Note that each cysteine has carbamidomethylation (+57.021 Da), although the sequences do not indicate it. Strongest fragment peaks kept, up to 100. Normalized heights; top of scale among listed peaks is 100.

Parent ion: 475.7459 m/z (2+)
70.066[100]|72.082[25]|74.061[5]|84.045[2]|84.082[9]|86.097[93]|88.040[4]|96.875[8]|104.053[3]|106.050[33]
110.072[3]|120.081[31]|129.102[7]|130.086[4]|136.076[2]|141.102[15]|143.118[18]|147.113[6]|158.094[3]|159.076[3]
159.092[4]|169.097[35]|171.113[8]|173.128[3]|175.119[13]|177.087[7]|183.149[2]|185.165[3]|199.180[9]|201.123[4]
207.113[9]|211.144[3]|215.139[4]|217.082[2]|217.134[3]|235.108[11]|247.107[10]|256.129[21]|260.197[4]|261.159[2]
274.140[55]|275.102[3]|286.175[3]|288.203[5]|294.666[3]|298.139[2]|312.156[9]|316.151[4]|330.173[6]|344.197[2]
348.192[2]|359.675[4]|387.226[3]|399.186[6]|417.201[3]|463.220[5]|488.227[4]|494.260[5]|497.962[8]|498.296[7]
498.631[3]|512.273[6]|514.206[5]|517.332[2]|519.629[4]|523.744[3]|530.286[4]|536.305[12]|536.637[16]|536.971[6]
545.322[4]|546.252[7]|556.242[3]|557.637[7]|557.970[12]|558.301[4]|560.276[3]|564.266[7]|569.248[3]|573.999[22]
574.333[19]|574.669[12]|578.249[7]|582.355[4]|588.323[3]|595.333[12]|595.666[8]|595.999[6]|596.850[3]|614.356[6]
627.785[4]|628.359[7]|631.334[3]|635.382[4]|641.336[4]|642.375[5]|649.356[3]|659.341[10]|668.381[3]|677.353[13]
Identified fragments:
* 106.050 = y1 +S
* 177.087 = y2 +A
* 274.140 = y3 +P
* 387.226 = y4 +L
* 235.108 = b2 +FS
* 348.192 = b3 +L
* 463.220 = b4 +D
* 564.266 = b5 +T
* 677.353 = b6 +L
* 88.040 = y1-18
* 159.076 = y2-18
* 256.129 = y3-18
* 546.252 = b5-18
* 659.341 = b6-18
* 207.113 = a2
* 649.356 = a6
* 141.102 = internal PA-28
* 169.097 = internal PA
* 173.128 = internal SL-28
* 183.149 = internal LP-28
* 201.123 = internal SL
* 211.144 = internal LP
* 215.139 = internal TL
* 217.082 = internal DT
* 298.139 = internal SLD-18
* 316.151 = internal SLD
* 417.201 = internal SLDT
* 70.066 = imm(P)
* 74.061 = imm(T)
* 86.097 = imm(L/I)
* 120.081 = imm(F)
Candidates:
  FSLDTLPAS	almost certain
Modifications: none
Molecular formula: C43H67N9O15
Precursor mass error: +1.7 ppm
Backbone bonds with an ion: 7 of 8
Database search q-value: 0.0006
Precursor neutral mass: 949.477 Da
Order not shown by the fragments: F1-S2

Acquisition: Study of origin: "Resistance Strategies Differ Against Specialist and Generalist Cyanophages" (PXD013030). The sample: organism: Synechococcus; treatment: cyanophage infection. The digest was prepared with trypsin. Tandem mass spectra were obtained on Q Exactive by means of HCD fragmentation.